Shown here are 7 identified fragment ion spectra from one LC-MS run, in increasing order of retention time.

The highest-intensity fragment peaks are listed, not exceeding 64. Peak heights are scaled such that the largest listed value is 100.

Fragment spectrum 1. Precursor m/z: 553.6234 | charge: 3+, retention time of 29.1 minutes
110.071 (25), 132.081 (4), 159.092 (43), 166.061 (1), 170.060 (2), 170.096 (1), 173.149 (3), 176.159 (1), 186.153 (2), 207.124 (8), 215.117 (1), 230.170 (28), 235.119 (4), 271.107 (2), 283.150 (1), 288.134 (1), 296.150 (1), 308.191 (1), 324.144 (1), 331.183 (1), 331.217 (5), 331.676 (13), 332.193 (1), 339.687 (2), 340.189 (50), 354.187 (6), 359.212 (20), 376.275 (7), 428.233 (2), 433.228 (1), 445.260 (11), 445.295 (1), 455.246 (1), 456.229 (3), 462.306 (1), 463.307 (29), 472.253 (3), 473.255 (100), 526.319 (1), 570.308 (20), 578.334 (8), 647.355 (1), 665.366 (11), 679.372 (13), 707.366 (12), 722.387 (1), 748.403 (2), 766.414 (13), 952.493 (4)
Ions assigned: 473.255 = b2, 159.092 = immonium W, 463.307 = y2, 230.170 = cleaved tag, 110.071 = immonium H, 570.308 = b3, 359.212 = b1, 766.414 = y5, 679.372 = a4, 707.366 = b4, 445.260 = a2, 665.366 = y4, 207.124 = PH-CO internal, 578.334 = y3, 376.275 = y1, 354.187 = b4²⁺, 331.217 = a1, 235.119 = PH internal, 952.493 = y6, 456.229 = b2-NH3, 748.403 = y5-H2O, 455.246 = b2-H2O, 296.150 = HW-CO internal, 324.144 = HW internal, 288.134 = WT internal, 647.355 = y4-H2O, 445.295 = y2-H2O
Rank 1: [TMT6plex]-ENPHWTSDSK[TMT6plex]
Confidence in the match: near certain
Next best: nothing close

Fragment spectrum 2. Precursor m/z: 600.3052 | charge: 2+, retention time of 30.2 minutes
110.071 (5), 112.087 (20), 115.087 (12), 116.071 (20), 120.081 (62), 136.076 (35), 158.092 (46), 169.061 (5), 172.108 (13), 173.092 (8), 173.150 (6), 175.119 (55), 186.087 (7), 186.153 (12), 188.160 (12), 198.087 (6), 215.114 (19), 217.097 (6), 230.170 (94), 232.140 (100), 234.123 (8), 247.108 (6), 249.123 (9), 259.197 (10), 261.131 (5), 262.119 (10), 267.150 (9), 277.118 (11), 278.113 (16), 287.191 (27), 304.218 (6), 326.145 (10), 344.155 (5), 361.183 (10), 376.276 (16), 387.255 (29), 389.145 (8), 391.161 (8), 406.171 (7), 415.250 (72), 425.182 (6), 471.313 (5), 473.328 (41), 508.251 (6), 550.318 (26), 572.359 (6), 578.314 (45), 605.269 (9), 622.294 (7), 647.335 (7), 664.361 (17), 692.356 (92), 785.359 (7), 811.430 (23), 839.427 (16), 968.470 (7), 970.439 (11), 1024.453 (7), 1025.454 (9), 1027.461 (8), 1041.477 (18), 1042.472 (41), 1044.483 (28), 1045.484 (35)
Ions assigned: 232.140 = y2, 230.170 = cleaved tag, 692.356 = b4, 415.250 = b2, 120.081 = immonium F, 175.119 = y1, 158.092 = y1-NH3, 578.314 = b3, 136.076 = immonium Y, 387.255 = a2, 287.191 = b1, 550.318 = a3, 811.430 = a5, 112.087 = immonium R-NH3, 215.114 = y2-NH3, 664.361 = a4, 278.113 = YN internal, 839.427 = b5, 277.118 = FE internal, 361.183 = y3, 259.197 = a1, 262.119 = NF internal, 605.269 = y5-NH3, 249.123 = FE-CO internal, 391.161 = NFE internal, 234.123 = NF-CO internal, 968.470 = b6, 785.359 = y6, 406.171 = QYN internal, 622.294 = y5, 425.182 = YNF internal, 508.251 = y4, 344.155 = y3-NH3
Rank 1: [TMT6plex]-GQYNFEGR
Confidence in the match: near certain
Next best: nothing close

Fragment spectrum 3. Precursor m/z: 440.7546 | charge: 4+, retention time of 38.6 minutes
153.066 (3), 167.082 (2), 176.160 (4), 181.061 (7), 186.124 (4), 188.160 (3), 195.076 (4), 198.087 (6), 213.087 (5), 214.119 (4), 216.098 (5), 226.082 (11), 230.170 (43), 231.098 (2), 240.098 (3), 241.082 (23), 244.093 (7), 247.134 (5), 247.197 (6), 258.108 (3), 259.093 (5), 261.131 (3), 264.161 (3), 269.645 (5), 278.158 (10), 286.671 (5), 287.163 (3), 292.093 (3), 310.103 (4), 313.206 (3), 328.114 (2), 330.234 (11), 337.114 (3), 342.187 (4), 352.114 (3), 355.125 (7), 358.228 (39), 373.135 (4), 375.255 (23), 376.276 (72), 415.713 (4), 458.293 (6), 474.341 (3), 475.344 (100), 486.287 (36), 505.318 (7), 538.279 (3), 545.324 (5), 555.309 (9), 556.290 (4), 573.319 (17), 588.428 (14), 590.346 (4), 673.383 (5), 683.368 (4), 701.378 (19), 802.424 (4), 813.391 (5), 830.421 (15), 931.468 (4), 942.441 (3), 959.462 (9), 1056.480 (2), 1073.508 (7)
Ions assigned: 475.344 = y2, 376.276 = y1, 230.170 = cleaved tag, 358.228 = b1, 486.287 = b2, 241.082 = EE-H2O internal, 701.378 = b4, 573.319 = b3, 830.421 = b5, 588.428 = y3, 330.234 = a1, 226.082 = EN-H2O internal, 959.462 = b6, 555.309 = b3-H2O, 355.125 = EEN-H2O internal, 1073.508 = b7, 244.093 = EN internal, 458.293 = a2, 198.087 = QS-H2O internal, 259.093 = EE internal, 545.324 = a3, 216.098 = QS internal, 673.383 = a4, 813.391 = b5-NH3, 186.124 = NV-CO internal, 802.424 = a5, 683.368 = b4-H2O, 214.119 = NV internal, 931.468 = a6, 556.290 = b3-NH3, 373.135 = EEN internal, 258.108 = QE internal, 240.098 = QE-H2O internal, 942.441 = b6-NH3, 231.098 = EE-CO internal, 1056.480 = b7-NH3
Rank 1: [TMT6plex]-QQSQEENVIVK[TMT6plex]
Confidence in the match: near certain
Next best: nothing close

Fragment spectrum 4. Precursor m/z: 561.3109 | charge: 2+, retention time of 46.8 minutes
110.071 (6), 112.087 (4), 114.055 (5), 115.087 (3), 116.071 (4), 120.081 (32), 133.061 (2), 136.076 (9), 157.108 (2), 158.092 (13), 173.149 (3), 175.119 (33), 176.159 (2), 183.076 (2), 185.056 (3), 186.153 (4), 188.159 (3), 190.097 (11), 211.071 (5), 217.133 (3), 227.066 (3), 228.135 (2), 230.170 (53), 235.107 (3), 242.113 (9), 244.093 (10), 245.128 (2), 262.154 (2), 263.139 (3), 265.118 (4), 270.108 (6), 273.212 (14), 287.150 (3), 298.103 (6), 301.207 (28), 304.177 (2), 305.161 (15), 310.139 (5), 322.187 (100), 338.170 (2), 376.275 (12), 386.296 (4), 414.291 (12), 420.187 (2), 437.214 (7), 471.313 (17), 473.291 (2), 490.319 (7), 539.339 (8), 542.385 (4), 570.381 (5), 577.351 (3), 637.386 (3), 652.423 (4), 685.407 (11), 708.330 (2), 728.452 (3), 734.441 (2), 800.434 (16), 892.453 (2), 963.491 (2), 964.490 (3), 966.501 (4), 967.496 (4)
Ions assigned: 322.187 = y2, 230.170 = cleaved tag, 175.119 = y1, 120.081 = immonium F, 301.207 = b1, 471.313 = b3, 800.434 = b6, 305.161 = y2-NH3, 273.212 = a1, 158.092 = y1-NH3, 414.291 = b2, 685.407 = b5, 437.214 = y3, 570.381 = b4, 542.385 = a4, 112.087 = immonium R-NH3, 386.296 = a2, 708.330 = y6, 157.108 = y1-H2O, 420.187 = y3-NH3, 304.177 = y2-H2O
Rank 1: [TMT6plex]-ALGVDDFR
Confidence in the match: near certain
Next best: nothing close

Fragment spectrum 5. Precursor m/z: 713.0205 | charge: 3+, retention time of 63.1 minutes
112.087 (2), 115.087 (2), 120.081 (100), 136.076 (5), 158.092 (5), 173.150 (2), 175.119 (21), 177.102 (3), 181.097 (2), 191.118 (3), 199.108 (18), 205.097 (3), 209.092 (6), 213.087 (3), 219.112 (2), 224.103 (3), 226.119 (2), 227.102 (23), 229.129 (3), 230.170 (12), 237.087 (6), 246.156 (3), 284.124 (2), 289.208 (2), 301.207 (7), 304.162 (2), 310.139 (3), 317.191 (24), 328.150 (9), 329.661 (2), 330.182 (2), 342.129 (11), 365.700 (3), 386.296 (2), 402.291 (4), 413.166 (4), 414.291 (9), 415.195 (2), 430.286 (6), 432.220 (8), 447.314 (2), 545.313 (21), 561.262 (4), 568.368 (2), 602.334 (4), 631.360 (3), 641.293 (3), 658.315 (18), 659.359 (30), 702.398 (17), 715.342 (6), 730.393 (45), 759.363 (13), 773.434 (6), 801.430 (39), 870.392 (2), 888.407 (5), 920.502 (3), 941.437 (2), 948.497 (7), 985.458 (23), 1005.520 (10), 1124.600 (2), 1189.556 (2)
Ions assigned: 120.081 = immonium F, 730.393 = b6, 801.430 = b7, 659.359 = b5, 317.191 = y3, 985.458 = y9, 227.102 = PE internal, 545.313 = b3, 175.119 = y1, 658.315 = y6, 199.108 = TP internal, 702.398 = a6, 759.363 = y7, 230.170 = cleaved tag, 342.129 = PED internal, 1005.520 = b9, 328.150 = PET internal, 432.220 = y4, 948.497 = b8, 430.286 = b2, 773.434 = a7, 209.092 = PE-H2O internal, 888.407 = y8, 158.092 = y1-NH3, 402.291 = a2, 413.166 = PEDA internal, 602.334 = b4, 561.262 = y5, 205.097 = FG internal, 177.102 = FG-CO internal, 229.129 = y2-NH3, 641.293 = y6-NH3, 631.360 = a5, 310.139 = PET-H2O internal, 191.118 = AF-CO internal, 920.502 = a8, 246.156 = y2, 329.661 = y6²⁺, 289.208 = a1, 219.112 = AF internal, 870.392 = y8-H2O, 112.087 = immonium R-NH3, 1189.556 = y11, 415.195 = y4-NH3, 181.097 = TP-H2O internal
Rank 1: [TMT6plex]-SIDGGAAFGFPETPEDAAR
Confidence in the match: near certain
Next best: nothing close

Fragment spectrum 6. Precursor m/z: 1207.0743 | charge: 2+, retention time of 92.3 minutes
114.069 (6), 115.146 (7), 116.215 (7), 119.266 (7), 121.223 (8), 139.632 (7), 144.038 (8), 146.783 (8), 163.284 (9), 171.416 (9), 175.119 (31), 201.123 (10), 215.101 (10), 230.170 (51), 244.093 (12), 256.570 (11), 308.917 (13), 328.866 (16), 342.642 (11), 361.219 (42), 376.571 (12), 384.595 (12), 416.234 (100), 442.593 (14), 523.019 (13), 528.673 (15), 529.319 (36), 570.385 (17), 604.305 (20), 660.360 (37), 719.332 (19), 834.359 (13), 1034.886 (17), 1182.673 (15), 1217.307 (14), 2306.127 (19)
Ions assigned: 416.234 = b2, 230.170 = cleaved tag, 361.219 = y3, 660.360 = b4, 529.319 = b3, 175.119 = y1, 604.305 = y5, 719.332 = y6, 834.359 = y7, 244.093 = QD internal, 201.123 = SI internal
Rank 1: [TMT6plex]-ADIMSIFDDLTQDDQDSVR
Confidence in the match: very likely
Next best: nothing close

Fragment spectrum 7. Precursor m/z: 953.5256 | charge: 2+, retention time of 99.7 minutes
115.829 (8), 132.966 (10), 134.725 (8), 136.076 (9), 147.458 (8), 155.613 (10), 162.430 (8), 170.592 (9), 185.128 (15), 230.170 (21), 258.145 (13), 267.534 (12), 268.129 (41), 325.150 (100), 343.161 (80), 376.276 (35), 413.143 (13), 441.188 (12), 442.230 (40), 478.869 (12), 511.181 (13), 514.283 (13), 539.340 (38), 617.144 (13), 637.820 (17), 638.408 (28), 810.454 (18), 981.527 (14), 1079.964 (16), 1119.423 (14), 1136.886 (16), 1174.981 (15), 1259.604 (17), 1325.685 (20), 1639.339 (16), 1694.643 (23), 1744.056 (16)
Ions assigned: 325.150 = b4-H2O, 343.161 = b4, 268.129 = b3-H2O, 442.230 = b5, 539.340 = y2, 376.276 = y1, 638.408 = y3, 230.170 = cleaved tag, 810.454 = y5, 185.128 = LA internal, 258.145 = a3, 136.076 = immonium Y
Rank 1: [Acetyl]-AATGVLAEIIDGDVYK[TMT6plex]
Confidence in the match: very likely
Next best: nothing close

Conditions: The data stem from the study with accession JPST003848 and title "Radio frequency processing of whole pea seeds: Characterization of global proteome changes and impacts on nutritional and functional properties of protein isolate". Organism(s): Lathyrus oleraceus subsp. oleraceus. The digest was prepared with trypsin. Spectra were acquired by HCD fragmentation; the instrument was Q Exactive.